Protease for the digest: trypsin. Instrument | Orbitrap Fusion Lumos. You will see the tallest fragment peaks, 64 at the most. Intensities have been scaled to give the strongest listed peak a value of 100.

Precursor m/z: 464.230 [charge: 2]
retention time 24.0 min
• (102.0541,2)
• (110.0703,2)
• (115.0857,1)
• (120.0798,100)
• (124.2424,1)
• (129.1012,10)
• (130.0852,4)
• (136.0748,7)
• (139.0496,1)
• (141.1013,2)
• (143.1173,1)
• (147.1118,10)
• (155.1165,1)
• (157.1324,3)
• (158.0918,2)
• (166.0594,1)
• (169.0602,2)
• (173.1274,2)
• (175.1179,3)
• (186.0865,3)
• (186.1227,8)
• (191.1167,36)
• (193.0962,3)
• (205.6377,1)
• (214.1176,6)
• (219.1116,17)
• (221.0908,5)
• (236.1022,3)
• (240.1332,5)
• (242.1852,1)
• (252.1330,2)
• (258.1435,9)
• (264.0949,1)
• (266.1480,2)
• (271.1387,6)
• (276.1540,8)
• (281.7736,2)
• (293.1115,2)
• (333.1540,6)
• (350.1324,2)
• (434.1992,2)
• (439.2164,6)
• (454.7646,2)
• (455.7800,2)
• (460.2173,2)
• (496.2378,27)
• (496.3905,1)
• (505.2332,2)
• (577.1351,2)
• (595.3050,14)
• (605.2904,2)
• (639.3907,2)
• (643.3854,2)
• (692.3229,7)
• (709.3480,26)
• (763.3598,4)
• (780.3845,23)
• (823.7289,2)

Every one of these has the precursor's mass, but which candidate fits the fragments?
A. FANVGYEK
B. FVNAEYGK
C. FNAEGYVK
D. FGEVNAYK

Result: A, FANVGYEK.

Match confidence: very strong
Fragment assignments: 102.05: E immonium, 120.08: F immonium, 129.10: y1-H2O, 130.09: y1-NH3, 136.07: Y immonium, 147.11: y1, 158.09: internal AN-CO, 186.09: internal AN, 186.12: internal NV-CO, 191.12: a2, 193.10: internal GY-CO, 214.12: internal NV, 219.11: b2, 221.09: internal GY, 258.14: y2-H2O, 271.14: internal NVG, 276.15: y2, 293.11: internal YE, 333.15: b3, 350.13: internal GYE, 434.20: internal NVGY, 439.22: y3, 496.24: y4, 595.31: y5, 692.32: y6-NH3, 709.35: y6, 763.36: y7-NH3, 780.38: y7